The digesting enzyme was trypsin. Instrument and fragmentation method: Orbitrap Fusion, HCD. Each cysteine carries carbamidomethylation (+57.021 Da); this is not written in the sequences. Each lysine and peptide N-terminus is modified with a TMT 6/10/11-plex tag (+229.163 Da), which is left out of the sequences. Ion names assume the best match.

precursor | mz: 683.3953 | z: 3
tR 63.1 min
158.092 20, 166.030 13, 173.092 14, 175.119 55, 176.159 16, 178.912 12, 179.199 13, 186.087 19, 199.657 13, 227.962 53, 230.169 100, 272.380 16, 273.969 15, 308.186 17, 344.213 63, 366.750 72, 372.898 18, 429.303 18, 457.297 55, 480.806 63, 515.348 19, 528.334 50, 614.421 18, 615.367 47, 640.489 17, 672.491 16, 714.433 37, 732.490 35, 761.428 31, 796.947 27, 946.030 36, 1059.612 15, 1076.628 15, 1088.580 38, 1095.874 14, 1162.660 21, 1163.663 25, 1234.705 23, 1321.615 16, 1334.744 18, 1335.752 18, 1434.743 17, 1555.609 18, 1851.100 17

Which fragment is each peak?
175.119 y1 +R; 732.490 y4 +TVK; 366.750 y4^2+; 480.806 y6^2+ +LD; 1162.660 y8 +SD; 1334.744 y10 +TA; 344.213 b1 +N; 457.297 b2 +L; 528.334 b3 +A; 615.367 b4 +S; 714.433 b5 +V; 1088.580 b9; 158.092 y1-NH3; 515.348 y2-NH3; 614.421 y3-NH3; 429.303 a2; 173.092 int TA; 230.169 whole tag; 1163.663 y8 isotope; 1335.752 y10 isotope

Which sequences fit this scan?
NLASVTASDLDTVKR (confidence 99%)